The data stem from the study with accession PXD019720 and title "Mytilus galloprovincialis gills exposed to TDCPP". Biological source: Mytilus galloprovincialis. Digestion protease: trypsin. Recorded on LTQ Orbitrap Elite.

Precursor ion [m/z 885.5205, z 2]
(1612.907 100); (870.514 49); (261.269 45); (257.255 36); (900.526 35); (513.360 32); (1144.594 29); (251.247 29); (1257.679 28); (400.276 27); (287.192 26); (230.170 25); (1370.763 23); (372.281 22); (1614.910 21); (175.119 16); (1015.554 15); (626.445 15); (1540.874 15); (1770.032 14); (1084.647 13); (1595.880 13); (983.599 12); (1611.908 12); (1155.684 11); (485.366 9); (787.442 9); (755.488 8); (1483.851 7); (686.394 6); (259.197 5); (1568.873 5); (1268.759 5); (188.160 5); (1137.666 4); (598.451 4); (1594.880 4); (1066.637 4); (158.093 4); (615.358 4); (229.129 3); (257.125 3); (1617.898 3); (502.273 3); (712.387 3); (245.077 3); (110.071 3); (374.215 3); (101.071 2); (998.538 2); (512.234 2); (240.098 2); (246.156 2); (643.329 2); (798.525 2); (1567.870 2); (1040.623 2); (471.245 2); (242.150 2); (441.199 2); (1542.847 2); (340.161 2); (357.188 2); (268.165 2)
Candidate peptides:
  (tmt)-GLLIEDITALQQAR	high
Modified residues: a TMT 6/10/11-plex tag on the N-terminus; Calculated mass: 1769.0250 Da; Precursor error: +0.8 ppm; Backbone bonds with an ion: 13 of 13; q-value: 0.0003; Stretches of unproven order: none
What each peak is:
mz,ion
870.514,b6
900.526,y8
513.360,b3
1144.594,y10
1257.679,y11
400.276,b2
287.192,b1
230.170,whole tag
1370.763,y12
372.281,a2
175.119,y1
1015.554,y9
626.445,b4
1770.032,parent
1084.647,b8
983.599,b7
1155.684,b9
485.366,a3
787.442,y7
755.488,b5
1483.851,y13
686.394,y6
259.197,a1
1268.759,b10
1137.666,b9-H2O
598.451,a4
1066.637,b8-H2O
158.093,y1-NH3
615.358,y5
229.129,y2-NH3
257.125,internal QQ
502.273,y4
245.077,internal ED
374.215,y3
101.071,immonium Q
246.156,y2
471.245,internal LIED
242.150,internal LQ
357.188,y3-NH3